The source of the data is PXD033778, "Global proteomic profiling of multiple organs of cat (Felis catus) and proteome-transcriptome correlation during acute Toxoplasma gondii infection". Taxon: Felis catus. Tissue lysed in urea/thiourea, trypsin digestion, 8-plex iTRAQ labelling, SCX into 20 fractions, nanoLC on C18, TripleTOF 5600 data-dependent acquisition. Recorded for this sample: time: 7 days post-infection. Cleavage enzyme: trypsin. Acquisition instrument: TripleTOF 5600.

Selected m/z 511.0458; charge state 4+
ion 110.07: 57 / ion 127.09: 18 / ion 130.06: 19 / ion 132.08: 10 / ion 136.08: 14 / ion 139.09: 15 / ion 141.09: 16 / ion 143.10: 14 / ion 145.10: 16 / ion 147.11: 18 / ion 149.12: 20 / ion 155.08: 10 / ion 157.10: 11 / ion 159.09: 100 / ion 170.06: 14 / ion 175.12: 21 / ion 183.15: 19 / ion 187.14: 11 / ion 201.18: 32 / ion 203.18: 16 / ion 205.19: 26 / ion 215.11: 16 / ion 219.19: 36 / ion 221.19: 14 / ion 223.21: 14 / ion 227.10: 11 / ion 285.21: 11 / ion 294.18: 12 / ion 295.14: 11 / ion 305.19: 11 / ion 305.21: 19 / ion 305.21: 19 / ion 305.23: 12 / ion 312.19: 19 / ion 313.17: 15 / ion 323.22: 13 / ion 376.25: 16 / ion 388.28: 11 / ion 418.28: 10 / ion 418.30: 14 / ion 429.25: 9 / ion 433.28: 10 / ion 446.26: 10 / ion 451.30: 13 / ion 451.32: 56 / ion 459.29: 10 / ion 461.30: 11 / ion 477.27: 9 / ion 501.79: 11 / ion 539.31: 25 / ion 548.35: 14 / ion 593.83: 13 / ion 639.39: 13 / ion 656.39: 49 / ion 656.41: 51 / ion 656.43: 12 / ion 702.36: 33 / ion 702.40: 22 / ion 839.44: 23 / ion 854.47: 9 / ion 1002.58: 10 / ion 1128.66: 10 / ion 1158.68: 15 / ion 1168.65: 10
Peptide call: (itraq8)-ILREEGPSAFWK(itraq8)
Confidence in the match: fairly high, 90%
Modified residues: an iTRAQ 8-plex tag on the N-terminus and an iTRAQ 8-plex tag on K12
Formula: C81[13C]14H149N23[15N]2O24
Intensity explained: 19%
Bonds covered: 4 of 11
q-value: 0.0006
Protein match: EF-hand domain-containing protein (SLC25A12, A0ABI7Z6T5)
Neutral mass: 2040.154 Da
Residues whose order the peaks leave open: L2-G6, P7-S8, A9-W11
Explained peaks: y1 at 451.32; b1 at 418.30; b6 at 1002.58; b6(2+) at 501.79; b8(2+) at 593.83; b8-H2O at 1168.65; immonium W at 159.09; tag ion at 305.21